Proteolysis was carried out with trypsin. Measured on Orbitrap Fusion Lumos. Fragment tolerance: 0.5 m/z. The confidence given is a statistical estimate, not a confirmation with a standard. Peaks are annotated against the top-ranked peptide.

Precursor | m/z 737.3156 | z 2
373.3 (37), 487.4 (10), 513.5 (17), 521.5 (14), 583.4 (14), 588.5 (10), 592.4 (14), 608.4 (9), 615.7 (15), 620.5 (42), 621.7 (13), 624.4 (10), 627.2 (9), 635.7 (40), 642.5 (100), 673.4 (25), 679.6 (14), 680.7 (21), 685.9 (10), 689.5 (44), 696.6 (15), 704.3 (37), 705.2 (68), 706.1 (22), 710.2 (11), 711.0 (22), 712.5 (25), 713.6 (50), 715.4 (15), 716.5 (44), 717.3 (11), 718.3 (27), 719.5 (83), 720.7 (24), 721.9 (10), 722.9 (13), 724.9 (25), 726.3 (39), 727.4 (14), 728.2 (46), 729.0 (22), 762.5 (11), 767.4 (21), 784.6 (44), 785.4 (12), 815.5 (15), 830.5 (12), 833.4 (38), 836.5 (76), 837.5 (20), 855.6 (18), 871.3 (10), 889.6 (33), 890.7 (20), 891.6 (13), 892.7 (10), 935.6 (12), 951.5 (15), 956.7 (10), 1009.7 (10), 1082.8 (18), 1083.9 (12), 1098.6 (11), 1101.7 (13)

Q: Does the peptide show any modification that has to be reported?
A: Yes. Present: oxidation on M3 and oxidation on M6.

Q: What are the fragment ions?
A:
ion	m/z
y_3+	373.3
y_4+	487.4
y_5+	588.5
y_6+	689.5
y_7+	836.5
y_8+	935.6
y_9+	1082.8
b_9+	1101.7
b_6-H2O+	767.4
precursor-H2O++	728.2
y_7+ 13C	837.5
y_9+ 13C	1083.9

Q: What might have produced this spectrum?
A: {"EDM(ox)FVM(ox)TTNPEK": "99%"}

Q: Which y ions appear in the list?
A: y3, y4, y5, y6, y7, y8 and y9.

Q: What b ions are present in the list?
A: b9.

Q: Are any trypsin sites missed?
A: No, none.

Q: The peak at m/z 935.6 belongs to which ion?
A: The ion y_8+ gives the peak at m/z 935.6; it corresponds to the last 8 residues (VMTTNPEK), charge 1+.